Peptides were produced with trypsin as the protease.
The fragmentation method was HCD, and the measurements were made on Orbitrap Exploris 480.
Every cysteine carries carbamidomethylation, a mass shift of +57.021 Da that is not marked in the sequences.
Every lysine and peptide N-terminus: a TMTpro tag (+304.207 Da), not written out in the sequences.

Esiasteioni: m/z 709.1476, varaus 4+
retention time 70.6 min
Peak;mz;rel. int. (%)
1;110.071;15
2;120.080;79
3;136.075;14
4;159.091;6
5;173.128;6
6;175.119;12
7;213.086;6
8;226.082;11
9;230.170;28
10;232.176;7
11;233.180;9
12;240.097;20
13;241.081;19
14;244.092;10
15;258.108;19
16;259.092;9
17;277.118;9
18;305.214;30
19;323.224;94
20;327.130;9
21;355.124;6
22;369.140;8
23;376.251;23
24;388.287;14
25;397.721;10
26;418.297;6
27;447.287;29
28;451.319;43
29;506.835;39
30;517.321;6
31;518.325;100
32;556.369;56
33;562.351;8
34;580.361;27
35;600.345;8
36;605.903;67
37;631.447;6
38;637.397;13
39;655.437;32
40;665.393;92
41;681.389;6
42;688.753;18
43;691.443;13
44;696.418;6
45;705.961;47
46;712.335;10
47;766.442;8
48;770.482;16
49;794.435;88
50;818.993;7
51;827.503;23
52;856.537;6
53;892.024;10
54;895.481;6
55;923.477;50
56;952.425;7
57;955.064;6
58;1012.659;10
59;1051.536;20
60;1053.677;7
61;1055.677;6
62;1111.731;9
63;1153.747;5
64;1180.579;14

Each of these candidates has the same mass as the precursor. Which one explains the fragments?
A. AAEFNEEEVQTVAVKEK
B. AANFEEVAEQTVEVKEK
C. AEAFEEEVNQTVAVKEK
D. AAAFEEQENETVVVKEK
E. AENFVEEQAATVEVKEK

Answer: D
Matched ions (b and y): 8 for A, 8 for B, 7 for C, 20 for D and 8 for E.

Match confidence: very strong, 99%
Peak assignments: 120.08 = immonium F; 226.08 = int. EN-H2O; 240.10 = int. EQ-H2O; 241.08 = int. EE-H2O; 244.09 = int. EN; 258.11 = int. EQ; 259.09 = int. EE; 277.12 = int. FE; 305.21 = tag ion; 376.25 = b1+; 447.29 = b2+; 451.32 = y1+; 506.84 = y3++; 518.33 = b3+; 556.37 = y4++; 562.35 = y2-H2O+; 580.36 = y2+; 605.90 = y5++; 631.45 = int. VVK; 637.40 = a4+; 655.44 = y6++; 665.39 = b4+; 705.96 = y7++; 766.44 = a5+; 770.48 = y8++; 794.44 = b5+; 818.99 = y9-NH3++; 827.50 = y9++; 892.02 = y10++; 895.48 = a6+; 923.48 = b6+; 1012.66 = y3+; 1051.54 = b7+; 1111.73 = y4+; 1180.58 = b8+